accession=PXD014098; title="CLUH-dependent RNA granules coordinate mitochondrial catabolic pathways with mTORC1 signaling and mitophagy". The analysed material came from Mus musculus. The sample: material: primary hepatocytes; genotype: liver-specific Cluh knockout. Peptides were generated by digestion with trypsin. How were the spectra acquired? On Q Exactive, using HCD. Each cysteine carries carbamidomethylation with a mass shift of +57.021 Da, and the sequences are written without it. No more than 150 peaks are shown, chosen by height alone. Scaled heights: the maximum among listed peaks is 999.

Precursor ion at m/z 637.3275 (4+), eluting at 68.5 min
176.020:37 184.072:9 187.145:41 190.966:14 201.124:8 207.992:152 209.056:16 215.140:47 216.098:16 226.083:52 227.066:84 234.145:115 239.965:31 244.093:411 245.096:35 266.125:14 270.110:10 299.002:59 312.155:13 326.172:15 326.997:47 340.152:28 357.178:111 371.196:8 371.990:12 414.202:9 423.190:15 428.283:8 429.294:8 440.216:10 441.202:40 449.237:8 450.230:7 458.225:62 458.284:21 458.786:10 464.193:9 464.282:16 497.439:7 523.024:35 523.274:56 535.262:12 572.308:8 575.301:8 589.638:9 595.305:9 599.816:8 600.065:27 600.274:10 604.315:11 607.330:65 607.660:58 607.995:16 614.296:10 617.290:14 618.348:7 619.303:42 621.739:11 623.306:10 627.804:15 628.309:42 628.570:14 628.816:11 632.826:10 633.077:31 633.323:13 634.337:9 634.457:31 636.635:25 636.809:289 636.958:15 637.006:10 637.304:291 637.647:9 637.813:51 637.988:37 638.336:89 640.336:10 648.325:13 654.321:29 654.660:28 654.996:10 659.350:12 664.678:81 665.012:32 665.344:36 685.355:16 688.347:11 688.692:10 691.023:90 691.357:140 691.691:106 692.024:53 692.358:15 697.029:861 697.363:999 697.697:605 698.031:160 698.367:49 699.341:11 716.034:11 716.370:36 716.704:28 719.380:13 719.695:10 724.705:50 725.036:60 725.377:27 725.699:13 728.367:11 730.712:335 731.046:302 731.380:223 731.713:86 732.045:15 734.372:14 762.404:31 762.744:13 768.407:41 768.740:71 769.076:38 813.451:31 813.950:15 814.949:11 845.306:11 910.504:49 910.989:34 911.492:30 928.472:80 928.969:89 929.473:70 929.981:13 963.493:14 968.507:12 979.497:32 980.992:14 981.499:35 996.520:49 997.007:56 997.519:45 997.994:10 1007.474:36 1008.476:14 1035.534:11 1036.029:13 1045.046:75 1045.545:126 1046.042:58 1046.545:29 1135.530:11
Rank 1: DQLTPGDGHHVNRVFRPGLSESK
ID confidence: 0.90
Modified residues: none
Elemental formula: C109H172N36O35
Theoretical neutral mass: 2545.2786 Da
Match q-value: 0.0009
Assignments: 697.363 = y19 3+ iso1, 697.029 = y19 3+, 697.697 = y19 3+ iso2, 244.093 = b2, 730.712 = y20 3+, 731.046 = y20 3+ iso1, 731.380 = y20 3+ iso2, 698.031 = y19 3+ iso3, 1045.545 = y19 2+ iso1, 234.145 = y2, 357.178 = b3, 731.713 = y20 3+ iso3, 227.066 = b2-NH3, 664.678 = y18 3+, 1045.046 = y19 2+, 768.740 = y21 3+ iso1, 607.330 = y16 3+, 458.225 = b4, 607.660 = y16 3+ iso1, 1046.042 = y19 2+ iso2, 226.083 = b2-H2O, 996.520 = y18 2+, 215.140 = internal LT, 768.407 = y21 3+, 187.145 = internal LT-CO, 441.202 = b4-NH3, 769.076 = y21 3+ iso2, 665.344 = y18 3+ iso2, 245.096 = b2 iso1, 665.012 = y18 3+ iso1, 633.077 = precursor-NH3 4+, 813.451 = y14 2+, 1046.545 = y19 2+ iso3, 340.152 = b3-NH3, 216.098 = a2, 607.995 = y16 3+ iso2, 813.950 = y14 2+ iso1, 633.323 = precursor-NH3 4+ iso1, 270.110 = internal PGD, 440.216 = b4-H2O, 632.826 = precursor-H2O 4+, 464.193 = internal PGDGH, 201.124 = internal LS